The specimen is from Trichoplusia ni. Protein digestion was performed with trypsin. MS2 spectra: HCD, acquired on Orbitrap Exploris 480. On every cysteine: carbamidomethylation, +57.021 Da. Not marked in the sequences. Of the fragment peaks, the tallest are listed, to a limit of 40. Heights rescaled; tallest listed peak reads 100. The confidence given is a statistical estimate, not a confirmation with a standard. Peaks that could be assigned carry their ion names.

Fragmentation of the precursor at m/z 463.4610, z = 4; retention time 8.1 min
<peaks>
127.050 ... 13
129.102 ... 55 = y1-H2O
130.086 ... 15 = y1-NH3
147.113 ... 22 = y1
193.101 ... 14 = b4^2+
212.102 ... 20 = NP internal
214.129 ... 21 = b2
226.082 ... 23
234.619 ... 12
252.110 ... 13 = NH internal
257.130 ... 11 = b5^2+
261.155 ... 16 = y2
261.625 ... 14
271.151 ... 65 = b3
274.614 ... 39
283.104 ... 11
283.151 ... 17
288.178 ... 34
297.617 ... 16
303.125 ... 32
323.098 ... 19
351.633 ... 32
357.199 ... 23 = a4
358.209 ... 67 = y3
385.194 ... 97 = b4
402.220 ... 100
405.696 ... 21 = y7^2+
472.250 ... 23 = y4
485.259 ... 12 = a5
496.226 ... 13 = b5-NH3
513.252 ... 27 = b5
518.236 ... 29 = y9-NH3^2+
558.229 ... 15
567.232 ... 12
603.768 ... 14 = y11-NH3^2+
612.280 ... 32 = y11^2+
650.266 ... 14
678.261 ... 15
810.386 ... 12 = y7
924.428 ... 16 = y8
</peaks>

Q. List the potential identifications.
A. RGGNQDGNQNSNHNPNK
ID confidence: near certain, 99%

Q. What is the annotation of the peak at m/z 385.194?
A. That's b4 at m/z 385.194, in other words the first 4 residues (RGGN), charge 1+.

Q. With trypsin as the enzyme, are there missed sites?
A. Number missed: 1, directly after R1.